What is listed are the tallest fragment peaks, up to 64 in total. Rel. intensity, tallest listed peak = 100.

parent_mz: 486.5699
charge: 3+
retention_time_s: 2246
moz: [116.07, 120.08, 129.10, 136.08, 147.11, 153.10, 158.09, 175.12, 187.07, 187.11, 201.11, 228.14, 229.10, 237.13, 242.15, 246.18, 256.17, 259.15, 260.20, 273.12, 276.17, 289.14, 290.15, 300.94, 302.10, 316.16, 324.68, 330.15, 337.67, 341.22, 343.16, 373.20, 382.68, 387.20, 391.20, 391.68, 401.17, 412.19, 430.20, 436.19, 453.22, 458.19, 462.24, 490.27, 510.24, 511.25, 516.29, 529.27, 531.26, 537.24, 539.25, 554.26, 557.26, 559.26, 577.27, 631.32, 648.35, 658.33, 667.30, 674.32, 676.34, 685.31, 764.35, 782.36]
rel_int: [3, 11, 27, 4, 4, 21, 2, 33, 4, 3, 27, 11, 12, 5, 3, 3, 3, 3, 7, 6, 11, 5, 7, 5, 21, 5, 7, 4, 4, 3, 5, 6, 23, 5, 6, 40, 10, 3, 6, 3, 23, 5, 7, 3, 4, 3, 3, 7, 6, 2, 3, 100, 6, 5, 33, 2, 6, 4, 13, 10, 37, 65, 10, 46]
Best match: FKDADVPMTYDR, probability 98%
Modified residues: none; Formula: C64H96N16O21S; Precursor mass error: +15.2 ppm; Bonds covered: 10 of 11; From protein: Arginine deiminase (arcA, A0AAW8RAT9); Residues: 200-211; Precursor neutral mass: 1456.688 Da
Assignments:
mz,ion
120.08,Imm-F
136.08,Imm-Y
158.09,y_1-NH3
175.12,y_1
187.07,internal-DA
201.11,internal-PM-CO
229.10,internal-PM
259.15,b_2-NH3
273.12,y_2-NH3
276.17,b_2
289.14,b_5^2
290.15,y_2
302.10,internal-DAD
330.15,internal-PMT
382.68,y_6-H2O^2
387.20,b_7^2
391.20,b_3
391.68,y_6^2
401.17,internal-DADV
430.20,internal-KDAD
436.19,y_3-NH3
453.22,y_3
462.24,b_4
537.24,y_4-NH3
554.26,y_4
559.26,b_5-H2O
577.27,b_5
648.35,a_6
658.33,b_6-H2O
667.30,y_5-H2O
676.34,b_6
685.31,y_5
764.35,y_6-H2O
782.36,y_6

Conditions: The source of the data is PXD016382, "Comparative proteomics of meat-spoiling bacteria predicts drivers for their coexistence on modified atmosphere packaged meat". Sample conditions: material: bacterial cells; medium: meat simulation medium; time: exponential growth phase. Digestion was done with trypsin. Note that the data were acquired on Q Exactive HF-X with HCD fragmentation.